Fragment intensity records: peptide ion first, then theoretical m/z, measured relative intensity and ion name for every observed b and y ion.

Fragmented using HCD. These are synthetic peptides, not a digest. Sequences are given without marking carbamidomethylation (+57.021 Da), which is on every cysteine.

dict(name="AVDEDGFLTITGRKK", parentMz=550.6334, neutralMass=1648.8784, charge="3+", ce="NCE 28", MZ=[916.594, 803.510, 789.928, 740.394, 702.462, 682.880, 618.359, 589.378, 560.846, 488.330, 458.801, 286.140, 171.113, 147.113], RelativeIntensity=[3, 5, 4, 100, 3, 14, 9, 4, 9, 2, 1, 3, 14, 1], ion=["y8", "y7", "y14++", "y13++", "y6", "y12++", "y11++", "y5", "y10++", "y4", "y8++", "b3", "b2", "y1"])

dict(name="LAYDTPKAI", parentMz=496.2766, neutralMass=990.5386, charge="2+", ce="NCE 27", MZ=[878.462, 860.451, 807.425, 789.414, 644.361, 564.266, 529.334, 463.219, 439.735, 430.729, 428.287, 404.216, 395.211, 348.192, 331.234, 203.139, 185.128, 132.102], RelativeIntensity=[44, 8, 100, 12, 37, 2, 31, 4, 1, 3, 50, 14, 15, 4, 6, 5, 67, 7], ion=["y8", "b8", "y7", "b7", "y6", "b5", "y5", "b4", "y8++", "b8++", "y4", "y7++", "b7++", "b3", "y3", "y2", "b2", "y1"])

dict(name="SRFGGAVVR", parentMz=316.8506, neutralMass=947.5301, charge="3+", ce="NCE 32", MZ=[576.289, 558.336, 505.252, 501.314, 448.230, 444.293, 391.209, 373.256, 274.187, 253.130, 244.140, 187.132, 175.119], RelativeIntensity=[25, 4, 56, 5, 7, 12, 4, 64, 100, 3, 18, 3, 85], ion=["b6", "y6", "b5", "y5", "b4", "y4", "b3", "y3", "y2", "b5++", "b2", "y3++", "y1"])

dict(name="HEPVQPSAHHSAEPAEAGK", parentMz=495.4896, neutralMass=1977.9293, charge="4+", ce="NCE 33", MZ=[996.474, 859.416, 772.384, 704.324, 701.346, 694.831, 646.305, 604.284, 602.789, 591.289, 572.304, 498.741, 475.251, 463.557, 463.230, 404.214, 364.162, 296.148, 286.656, 275.171, 267.109, 232.119, 204.134, 147.113], RelativeIntensity=[17, 15, 6, 4, 7, 100, 10, 4, 7, 13, 48, 7, 12, 12, 89, 11, 13, 3, 20, 22, 68, 3, 19, 18], ion=["y10", "y9", "y8", "b13++", "y7", "y14++", "y13++", "b11++", "y12++", "b5", "y6", "y10++", "y5", "y14+++", "b4", "y4", "b3", "b5++", "y6++", "y3", "b2", "b4++", "y2", "y1"])

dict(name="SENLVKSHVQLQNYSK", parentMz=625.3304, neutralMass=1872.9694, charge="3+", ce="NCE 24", MZ=[880.452, 829.455, 772.433, 752.394, 715.891, 666.357, 217.082], RelativeIntensity=[20, 100, 40, 20, 80, 40, 40], ion=["y7", "y14++", "y13++", "y6", "y12++", "y11++", "b2"])

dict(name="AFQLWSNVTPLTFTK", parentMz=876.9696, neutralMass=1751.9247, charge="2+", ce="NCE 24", MZ=[1534.826, 1505.779, 1406.768, 1358.710, 1293.684, 1257.663, 1107.604, 1047.526, 1020.572, 946.478, 906.529, 847.410, 807.461, 767.917, 733.367, 706.413, 703.888, 647.346, 646.335, 609.361, 496.277, 460.255, 395.229, 347.171, 248.160, 219.113, 147.113], RelativeIntensity=[2, 1, 30, 2, 82, 2, 100, 12, 32, 16, 19, 3, 56, 14, 10, 63, 2, 9, 31, 1, 13, 49, 15, 86, 10, 12, 3], ion=["y13", "b13", "y12", "b12", "y11", "b11", "y10", "b9", "y9", "b8", "y8", "b7", "y7", "y13++", "b6", "y6", "y12++", "y11++", "b5", "y5", "y4", "b4", "y3", "b3", "y2", "b2", "y1"])

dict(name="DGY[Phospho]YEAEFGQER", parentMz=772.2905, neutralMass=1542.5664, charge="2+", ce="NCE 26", MZ=[1371.525, 1240.419, 1128.496, 1055.339, 965.432, 908.271, 836.390, 779.228, 765.353, 714.777, 708.191, 686.266, 636.310, 579.149, 489.242, 432.220, 416.085, 304.162, 175.119, 173.056], RelativeIntensity=[2, 2, 78, 8, 64, 18, 92, 18, 63, 2, 31, 1, 86, 24, 63, 7, 100, 14, 11, 1], ion=["y10", "b10", "y9", "b8", "y8", "b7", "y7", "b6", "y6", "y11++", "b5", "y10++", "y5", "b4", "y4", "y3", "b3", "y2", "y1", "b2"])